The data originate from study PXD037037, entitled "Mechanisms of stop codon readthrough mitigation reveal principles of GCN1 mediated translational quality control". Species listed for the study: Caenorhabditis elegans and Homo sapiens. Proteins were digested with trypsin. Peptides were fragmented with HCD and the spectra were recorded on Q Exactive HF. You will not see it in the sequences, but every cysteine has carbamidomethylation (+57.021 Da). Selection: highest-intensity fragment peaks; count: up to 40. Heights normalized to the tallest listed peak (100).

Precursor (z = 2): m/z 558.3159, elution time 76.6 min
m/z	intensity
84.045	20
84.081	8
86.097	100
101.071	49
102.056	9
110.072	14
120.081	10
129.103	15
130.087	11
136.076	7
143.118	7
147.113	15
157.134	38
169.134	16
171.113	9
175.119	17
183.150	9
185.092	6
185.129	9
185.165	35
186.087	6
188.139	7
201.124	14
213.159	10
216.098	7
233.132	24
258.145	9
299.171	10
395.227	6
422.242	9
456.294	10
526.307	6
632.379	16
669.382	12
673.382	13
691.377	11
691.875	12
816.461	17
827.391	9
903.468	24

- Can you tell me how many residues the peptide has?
  The peptide is 9 residues long.

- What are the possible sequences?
  1) LVTEFTHLR	0.85

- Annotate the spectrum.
  84.045: imm E-18, 86.097: imm L/I, 102.056: imm E, 110.072: imm H, 120.081: imm F, 175.119: y1, 185.165: a2, 213.159: b2, 526.307: y4, 673.382: y5, 691.377: b6, 903.468: y7

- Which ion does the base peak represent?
  The ion at m/z 86.097 is imm L/I, corresponding to the immonium ion of leucine or isoleucine.